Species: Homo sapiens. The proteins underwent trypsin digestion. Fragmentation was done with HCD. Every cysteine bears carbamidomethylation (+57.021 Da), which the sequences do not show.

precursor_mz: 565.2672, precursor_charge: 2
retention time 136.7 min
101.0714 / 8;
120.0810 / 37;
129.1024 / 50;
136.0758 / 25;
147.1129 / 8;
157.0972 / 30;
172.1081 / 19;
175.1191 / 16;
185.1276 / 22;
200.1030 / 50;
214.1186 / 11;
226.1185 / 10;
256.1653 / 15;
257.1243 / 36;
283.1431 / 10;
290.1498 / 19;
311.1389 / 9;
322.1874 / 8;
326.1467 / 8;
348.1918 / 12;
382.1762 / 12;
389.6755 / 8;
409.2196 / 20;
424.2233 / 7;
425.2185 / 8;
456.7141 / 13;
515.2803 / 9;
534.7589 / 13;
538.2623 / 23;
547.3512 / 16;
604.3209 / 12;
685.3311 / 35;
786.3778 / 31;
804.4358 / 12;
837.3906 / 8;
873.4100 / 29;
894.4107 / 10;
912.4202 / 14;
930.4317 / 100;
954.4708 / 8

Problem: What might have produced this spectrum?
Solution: (carb)-GVGSTFESFR 99%

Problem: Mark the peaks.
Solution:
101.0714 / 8 [?];
120.0810 / 37 [imm. F];
129.1024 / 50 [int(VG-CO)];
136.0758 / 25 [?];
147.1129 / 8 [?];
157.0972 / 30 [int(VG)];
172.1081 / 19 [a(2)+];
175.1191 / 16 [y(1)+];
185.1276 / 22 [?];
200.1030 / 50 [b(2)+];
214.1186 / 11 [?];
226.1185 / 10 [?];
256.1653 / 15 [?];
257.1243 / 36 [b(3)+];
283.1431 / 10 [?];
290.1498 / 19 [?];
311.1389 / 9 [?];
322.1874 / 8 [y(2)+];
326.1467 / 8 [b(4)-H2O+];
348.1918 / 12 [?];
382.1762 / 12 [?];
389.6755 / 8 [?];
409.2196 / 20 [y(3)+];
424.2233 / 7 [?];
425.2185 / 8 [?];
456.7141 / 13 [y(8)-H2O++];
515.2803 / 9 [?];
534.7589 / 13 [?];
538.2623 / 23 [y(4)+];
547.3512 / 16 [?];
604.3209 / 12 [?];
685.3311 / 35 [y(5)+];
786.3778 / 31 [y(6)+];
804.4358 / 12 [?];
837.3906 / 8 [?];
873.4100 / 29 [y(7)+];
894.4107 / 10 [?];
912.4202 / 14 [y(8)-H2O+];
930.4317 / 100 [y(8)+];
954.4708 / 8 [?]

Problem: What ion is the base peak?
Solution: At m/z 930.4317: y(8)+, corresponding to the last 8 residues (GSTFESFR), charge 1+.

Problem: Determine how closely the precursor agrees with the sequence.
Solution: The calculated m/z is 565.2673, so the error is -0.1 ppm.

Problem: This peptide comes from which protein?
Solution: PHD and RING finger domain-containing protein 1 (PHRF1, Q9P1Y6), residues 769 to 778.